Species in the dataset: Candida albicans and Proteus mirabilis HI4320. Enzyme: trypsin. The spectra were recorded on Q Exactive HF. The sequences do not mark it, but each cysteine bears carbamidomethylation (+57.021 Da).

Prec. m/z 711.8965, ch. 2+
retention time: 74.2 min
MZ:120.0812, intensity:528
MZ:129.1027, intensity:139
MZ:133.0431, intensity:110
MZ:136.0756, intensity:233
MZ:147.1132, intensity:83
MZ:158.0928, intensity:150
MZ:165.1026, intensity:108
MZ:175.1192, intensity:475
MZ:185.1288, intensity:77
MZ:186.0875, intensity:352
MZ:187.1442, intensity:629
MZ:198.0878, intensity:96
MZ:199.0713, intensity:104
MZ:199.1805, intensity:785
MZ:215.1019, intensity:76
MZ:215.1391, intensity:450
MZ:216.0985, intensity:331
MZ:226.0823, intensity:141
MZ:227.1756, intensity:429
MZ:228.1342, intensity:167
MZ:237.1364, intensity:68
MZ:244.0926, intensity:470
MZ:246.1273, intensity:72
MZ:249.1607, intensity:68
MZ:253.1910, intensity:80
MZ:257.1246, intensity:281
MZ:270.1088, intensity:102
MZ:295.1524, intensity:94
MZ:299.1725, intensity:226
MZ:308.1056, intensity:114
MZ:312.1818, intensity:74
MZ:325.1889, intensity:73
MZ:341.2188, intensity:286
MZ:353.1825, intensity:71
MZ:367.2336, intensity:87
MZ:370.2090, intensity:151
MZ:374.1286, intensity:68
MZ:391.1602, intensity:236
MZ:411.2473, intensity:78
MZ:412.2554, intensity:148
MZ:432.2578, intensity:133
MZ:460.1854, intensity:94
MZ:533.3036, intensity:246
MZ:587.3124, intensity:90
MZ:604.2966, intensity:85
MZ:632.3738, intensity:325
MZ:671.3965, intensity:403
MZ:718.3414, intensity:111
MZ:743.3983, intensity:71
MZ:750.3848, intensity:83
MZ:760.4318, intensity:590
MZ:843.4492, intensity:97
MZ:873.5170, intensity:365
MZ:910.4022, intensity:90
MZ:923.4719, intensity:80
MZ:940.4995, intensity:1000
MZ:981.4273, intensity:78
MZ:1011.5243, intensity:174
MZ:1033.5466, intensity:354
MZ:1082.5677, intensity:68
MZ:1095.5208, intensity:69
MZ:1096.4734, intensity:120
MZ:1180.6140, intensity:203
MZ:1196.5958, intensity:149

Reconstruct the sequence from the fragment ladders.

Precursor m/z = 711.8965, charge = 2+, neutral mass = 1421.778 Da.

Stepping through the y ions from the C-terminus, beginning from water plus a proton (19.018):
y1 175.1192: +156.1014 = R
y2 312.1818: +137.0626 = H
y3 411.2473: +99.0655 = V
y5 671.3965: +260.1492 = possibly F + L/I (order not shown)
y7 843.4492: +172.0527 = possibly D + G (order not shown)
y8 940.4995: +97.0503 = P
y9 1011.5243: +71.0248 = A
y10 1082.5677: +71.0434 = A
What remains between the final y ion and the whole peptide (MH+)? 340.22 = a gap, left open

b series | from N-terminus | start H+ (1.007):
b2 227.1756: +226.1683 = a gap consistent with L/I + L/I
b3 341.2188: +114.0432 = N
b4 412.2554: +71.0366 = A

So far the sequence reads [226.1683]NAAP[172.0527][260.1492]VHR, with masses in place of the unread parts.

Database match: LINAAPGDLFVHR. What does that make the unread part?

226.1683: LI, 226.168 by calculation
172.0527: GD, 172.048 by calculation
260.1492: LF, 260.152 by calculation
Peptide mass: 1421.778 Da (calculated).

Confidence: 0.99
Interpreted peaks: imm F at 120.0812; y1-NH3 at 158.0928; y1 at 175.1192; a2 at 199.1805; b2 at 227.1756; internal-NAA at 257.1246; internal-PGD at 270.1088; y2-NH3 at 295.1524; internal-INA at 299.1725; y2 at 312.1818; b3 at 341.2188; internal-INAA at 370.2090; y3 at 411.2473; b4 at 412.2554; y5 at 671.3965; y7 at 843.4492; y8-NH3 at 923.4719; y8 at 940.4995; y9 at 1011.5243; y10 at 1082.5677
Likely co-fragmented peptide: NEFCIQVTGTVR/2 at m/z 712.35, with b2 at 244.0926; b3 at 391.1602; y4 at 432.2578; y5 at 533.3036; y6 at 632.3738; y7 at 760.4318; y8 at 873.5170; y9 at 1033.5466; y10 at 1180.6140